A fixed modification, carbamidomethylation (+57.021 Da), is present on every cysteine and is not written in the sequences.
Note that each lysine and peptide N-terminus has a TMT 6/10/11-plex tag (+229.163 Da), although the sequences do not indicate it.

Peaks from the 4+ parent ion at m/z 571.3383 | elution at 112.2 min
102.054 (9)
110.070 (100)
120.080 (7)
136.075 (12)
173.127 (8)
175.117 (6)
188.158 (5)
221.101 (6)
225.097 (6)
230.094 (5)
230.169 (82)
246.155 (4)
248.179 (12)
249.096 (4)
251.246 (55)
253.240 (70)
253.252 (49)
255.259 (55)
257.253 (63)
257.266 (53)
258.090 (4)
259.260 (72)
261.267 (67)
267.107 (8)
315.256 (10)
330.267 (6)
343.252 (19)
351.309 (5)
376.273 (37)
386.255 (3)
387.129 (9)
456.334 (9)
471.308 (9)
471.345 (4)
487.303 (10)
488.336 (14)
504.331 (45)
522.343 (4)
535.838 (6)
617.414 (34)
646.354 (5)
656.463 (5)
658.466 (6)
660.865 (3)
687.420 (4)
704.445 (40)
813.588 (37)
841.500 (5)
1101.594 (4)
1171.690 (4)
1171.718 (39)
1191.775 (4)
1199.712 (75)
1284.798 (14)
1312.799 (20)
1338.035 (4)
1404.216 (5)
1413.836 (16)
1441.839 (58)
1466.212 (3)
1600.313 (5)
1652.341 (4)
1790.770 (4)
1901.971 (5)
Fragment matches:
* 376.27 = y1 +K
* 504.33 = y2 +Q
* 617.41 = y3 +L
* 704.45 = y4 +S
* 841.50 = y5 +H
* 343.25 = b1 +L
* 456.33 = b2 +L
* 813.59 = b3 +K
* 535.84 = b5(2+) +PC
* 1199.71 = b6 +E
* 1312.80 = b7 +I
* 1441.84 = b8 +E
* 487.30 = y2-17
* 687.42 = y4-17
* 315.26 = a1
* 1171.72 = a6
* 1284.80 = a7
* 1413.84 = a8
* 387.13 = PCE internal
* 102.05 = Imm-E
* 110.07 = Imm-H
* 230.17 = tag ion
Ranked matches:
1. LLKPCEIEHSLQK (confidence 99%)
Error: -8.6 ppm | Explained intensity: 50% | Bond coverage: 11 of 12 | Protein match: carnitine O-palmitoyltransferase (MGAL_10B002135, A0A8B6HC72) | Precursor neutral mass: 2281.324 Da | Order not shown by the fragments: P4-C5

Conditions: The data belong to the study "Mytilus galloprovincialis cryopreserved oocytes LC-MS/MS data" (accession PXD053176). The origin of the sample is Mytilus galloprovincialis. The sample: material: oocytes; multiplexed conditions: seawater control, DMSO 1.5 M, ethylene glycol 1.5 M, each cryoprotectant with flash freezing or monitored slow freezing; fraction: 7. The proteins underwent trypsin digestion. Run on LTQ Orbitrap Elite.